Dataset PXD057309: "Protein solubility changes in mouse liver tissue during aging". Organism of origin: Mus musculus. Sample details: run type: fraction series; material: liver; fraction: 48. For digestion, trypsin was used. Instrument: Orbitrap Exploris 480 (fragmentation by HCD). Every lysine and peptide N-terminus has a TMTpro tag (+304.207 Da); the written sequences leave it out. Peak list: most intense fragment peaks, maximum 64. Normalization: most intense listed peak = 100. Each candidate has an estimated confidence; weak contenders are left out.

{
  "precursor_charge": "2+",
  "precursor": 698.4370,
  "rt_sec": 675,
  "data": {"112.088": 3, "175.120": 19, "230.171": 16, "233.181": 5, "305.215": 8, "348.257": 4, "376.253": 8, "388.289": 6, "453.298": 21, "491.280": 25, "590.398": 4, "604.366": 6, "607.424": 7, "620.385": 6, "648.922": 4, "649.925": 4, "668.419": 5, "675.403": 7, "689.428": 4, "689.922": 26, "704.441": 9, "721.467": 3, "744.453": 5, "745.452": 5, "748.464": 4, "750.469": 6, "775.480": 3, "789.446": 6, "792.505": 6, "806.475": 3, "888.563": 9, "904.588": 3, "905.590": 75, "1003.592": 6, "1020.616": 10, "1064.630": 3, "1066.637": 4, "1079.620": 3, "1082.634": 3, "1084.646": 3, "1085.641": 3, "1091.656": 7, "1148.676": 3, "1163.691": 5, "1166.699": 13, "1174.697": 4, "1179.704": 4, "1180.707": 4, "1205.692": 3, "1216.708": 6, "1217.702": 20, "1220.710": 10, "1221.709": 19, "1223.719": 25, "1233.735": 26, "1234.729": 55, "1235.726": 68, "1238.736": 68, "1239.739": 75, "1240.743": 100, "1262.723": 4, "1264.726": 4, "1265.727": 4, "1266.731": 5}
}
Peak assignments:
175.120 → y1+
607.424 → y2+
721.467 → y3+
792.505 → y4+
905.590 → y5+
453.298 → y5++
1020.616 → y6+
376.253 → b1+
491.280 → b2+
604.366 → b3+
675.403 → b4+
789.446 → b5+
590.398 → y2-NH3+
704.441 → y3-NH3+
775.480 → y4-NH3+
888.563 → y5-NH3+
1003.592 → y6-NH3+
348.257 → a1+
689.428 → precursor-H2O++
689.922 → precursor-NH3++
112.088 → Imm-R-NH3
305.215 → whole tag
Sequence: ADLANKR
Estimated probability: 99%
Formula: C48[13C]14H108N14[15N]4O17 | Mass error: +7.4 ppm | Residues the ladder does not order: none